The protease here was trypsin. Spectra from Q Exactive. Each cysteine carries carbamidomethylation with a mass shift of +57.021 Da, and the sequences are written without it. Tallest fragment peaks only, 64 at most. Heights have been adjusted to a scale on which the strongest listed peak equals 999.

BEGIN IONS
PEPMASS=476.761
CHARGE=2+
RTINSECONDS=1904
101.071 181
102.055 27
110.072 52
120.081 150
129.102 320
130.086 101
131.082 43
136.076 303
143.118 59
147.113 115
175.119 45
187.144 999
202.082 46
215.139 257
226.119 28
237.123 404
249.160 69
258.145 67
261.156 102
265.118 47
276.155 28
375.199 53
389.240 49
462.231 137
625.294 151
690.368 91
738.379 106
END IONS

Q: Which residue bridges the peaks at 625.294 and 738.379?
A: The step is 113.085; leucine or isoleucine (L/I) has residue mass 113.084 and matches it.

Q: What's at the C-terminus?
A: Lysine, written K.

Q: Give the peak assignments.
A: 147.113 (y1) | 261.156 (y2) | 375.199 (y3) | 462.231 (y4) | 625.294 (y5) | 738.379 (y6) | 215.139 (b2) | 129.102 (y1-H2O) | 130.086 (y1-NH3) | 187.144 (a2) | 202.082 (int(SN)) | 136.076 (Y immonium)

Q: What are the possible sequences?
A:
* TLIYSNNK	very high

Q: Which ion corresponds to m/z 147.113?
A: Peak at m/z 147.113, assigned y1: the last residue (K), charge 1+.

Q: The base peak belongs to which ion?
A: m/z 187.144 is labelled a2, which refers to the first 2 residues (TL), charge 1+, minus CO.

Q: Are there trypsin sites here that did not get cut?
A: No site was missed.